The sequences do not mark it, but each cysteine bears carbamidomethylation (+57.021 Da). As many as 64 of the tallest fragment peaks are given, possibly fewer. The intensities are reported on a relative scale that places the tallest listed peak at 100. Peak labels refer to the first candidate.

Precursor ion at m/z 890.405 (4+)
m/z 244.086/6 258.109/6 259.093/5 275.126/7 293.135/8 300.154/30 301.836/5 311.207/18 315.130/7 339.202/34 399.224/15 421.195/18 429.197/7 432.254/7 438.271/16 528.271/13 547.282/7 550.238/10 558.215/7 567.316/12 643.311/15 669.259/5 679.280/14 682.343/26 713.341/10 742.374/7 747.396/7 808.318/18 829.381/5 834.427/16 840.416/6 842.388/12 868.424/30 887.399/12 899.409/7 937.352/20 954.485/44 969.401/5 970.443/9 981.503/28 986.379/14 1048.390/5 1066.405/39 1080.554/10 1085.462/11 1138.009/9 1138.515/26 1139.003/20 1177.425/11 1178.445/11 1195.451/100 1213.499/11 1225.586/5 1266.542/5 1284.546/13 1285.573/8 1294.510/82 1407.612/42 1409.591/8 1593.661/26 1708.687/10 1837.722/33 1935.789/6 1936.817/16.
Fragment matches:
- 293.135: y2
- 421.195: y4
- 550.238: y5
- 679.280: y6
- 808.318: y7
- 937.352: y8
- 1066.405: y9
- 1195.451: y10
- 1294.510: y11
- 1407.612: y12
- 1593.661: y13
- 1708.687: y14
- 1837.722: y15
- 1936.817: y16
- 1138.009: y20++
- 887.399: y25+++
- 300.154: b3
- 399.224: b4
- 528.271: b5
- 713.341: b7
- 842.388: b8
- 899.409: b9
- 970.443: b10
- 1085.462: b11
- 1284.546: b14
- 275.126: y2-H2O
- 1048.390: y9-H2O
- 1177.425: y10-H2O
- 1138.515: b12-H2O
- 1266.542: b14-H2O
- 258.109: int. QE
- 259.093: int. EE
- 315.130: int. EGQ
- 339.202: int. PAAV
- 438.271: int. PAAVV
- 567.316: int. PAAVVE
Candidate sequences:
  AVEVEGQEGADAGAPAAVVEDWLVEEEEEEGAHH (fairly high, 90%)
Mods: none
Elemental formula: C151H224N40O60
Calculated monoisotopic mass: 3557.5706 Da
Matched intensity: 68%
Source protein: Uncharacterized protein (SMACR_02920, A0A8S8ZV26)
Cleavage: one end was not made by the enzyme
Stretches of unproven order: A1-E3, G6-Q7, A12-A14, P15-V18, G31-A32

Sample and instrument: Sample source (organism): Sordaria macrospora. Sample details: strain: R19027 (wild type); genotype: wild type; genome: PRJNA391581; material: mycelium; time: 7 days; medium: BMM liquid medium; method: trypsin digestion, pH 8. Protease used: trypsin.